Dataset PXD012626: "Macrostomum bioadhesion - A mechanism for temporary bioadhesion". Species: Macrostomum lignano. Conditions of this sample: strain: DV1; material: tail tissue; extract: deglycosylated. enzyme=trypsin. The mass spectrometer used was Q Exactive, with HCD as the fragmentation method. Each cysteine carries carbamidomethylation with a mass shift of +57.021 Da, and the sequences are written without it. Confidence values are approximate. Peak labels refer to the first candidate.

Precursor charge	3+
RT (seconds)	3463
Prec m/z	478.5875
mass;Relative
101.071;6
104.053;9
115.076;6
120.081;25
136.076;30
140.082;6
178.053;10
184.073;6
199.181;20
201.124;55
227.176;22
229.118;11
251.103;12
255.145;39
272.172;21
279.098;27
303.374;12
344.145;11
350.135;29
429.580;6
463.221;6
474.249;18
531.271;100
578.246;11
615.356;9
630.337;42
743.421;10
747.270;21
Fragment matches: [(104.053, "imm. M"), (136.076, "imm. Y"), (199.181, "internal-LL-28"), (201.124, "a2"), (227.176, "internal-LL"), (229.118, "b2"), (251.103, "internal-DY-28"), (255.145, "y2-17"), (272.172, "y2"), (279.098, "internal-DY"), (344.145, "b3"), (350.135, "internal-DYA"), (463.221, "internal-LDYA"), (474.249, "y4"), (531.271, "y5"), (578.246, "b5"), (630.337, "y6"), (743.421, "y7")]
Plausible peptides:
1. DLDYALLVGAMPR, probability 0.99
Elemental formula: C64H104N16O19S
Precursor mass error: +1.6 ppm
Measured neutral mass: 1432.741 Da
Order not fixed by the main ion series: D1-L2, Y4-A5, A10-M11, P12-R13